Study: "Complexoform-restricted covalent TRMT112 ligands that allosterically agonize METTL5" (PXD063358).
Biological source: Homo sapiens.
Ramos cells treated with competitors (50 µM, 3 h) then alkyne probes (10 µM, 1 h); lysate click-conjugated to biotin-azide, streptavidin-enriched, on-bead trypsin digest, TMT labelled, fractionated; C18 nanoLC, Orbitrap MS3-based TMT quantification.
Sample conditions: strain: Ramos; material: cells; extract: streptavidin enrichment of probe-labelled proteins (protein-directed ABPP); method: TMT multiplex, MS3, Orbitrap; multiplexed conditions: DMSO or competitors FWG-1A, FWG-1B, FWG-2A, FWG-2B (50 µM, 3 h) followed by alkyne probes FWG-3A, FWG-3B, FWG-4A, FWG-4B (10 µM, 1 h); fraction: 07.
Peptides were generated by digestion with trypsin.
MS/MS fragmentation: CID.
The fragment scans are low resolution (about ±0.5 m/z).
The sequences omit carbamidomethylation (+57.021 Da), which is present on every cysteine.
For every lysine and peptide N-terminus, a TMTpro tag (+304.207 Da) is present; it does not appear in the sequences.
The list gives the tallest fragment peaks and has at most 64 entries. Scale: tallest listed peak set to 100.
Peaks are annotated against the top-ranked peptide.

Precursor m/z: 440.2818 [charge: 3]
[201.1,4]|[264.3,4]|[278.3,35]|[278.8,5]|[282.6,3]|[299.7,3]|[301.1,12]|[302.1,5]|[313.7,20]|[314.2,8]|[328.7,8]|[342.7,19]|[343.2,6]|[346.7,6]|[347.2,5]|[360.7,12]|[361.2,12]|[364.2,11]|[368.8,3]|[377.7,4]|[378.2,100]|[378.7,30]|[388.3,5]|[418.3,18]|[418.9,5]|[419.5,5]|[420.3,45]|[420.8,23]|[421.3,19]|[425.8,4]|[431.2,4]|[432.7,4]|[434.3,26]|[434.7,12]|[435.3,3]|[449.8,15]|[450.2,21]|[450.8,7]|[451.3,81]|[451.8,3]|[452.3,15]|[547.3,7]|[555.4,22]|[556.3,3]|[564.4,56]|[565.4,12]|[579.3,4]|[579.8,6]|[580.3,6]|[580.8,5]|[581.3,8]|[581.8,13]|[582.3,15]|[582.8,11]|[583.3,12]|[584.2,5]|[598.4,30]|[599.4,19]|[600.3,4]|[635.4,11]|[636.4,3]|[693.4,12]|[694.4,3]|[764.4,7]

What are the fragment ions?
342.7 is b4++, 378.2 is b5++, 451.3 is y1, 564.4 is y2, 565.4 is y2 isotope, 635.4 is y3, 636.4 is y3 isotope

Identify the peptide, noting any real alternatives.
GPQPALK
Assignment confidence: very likely

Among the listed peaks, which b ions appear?
b4 and b5.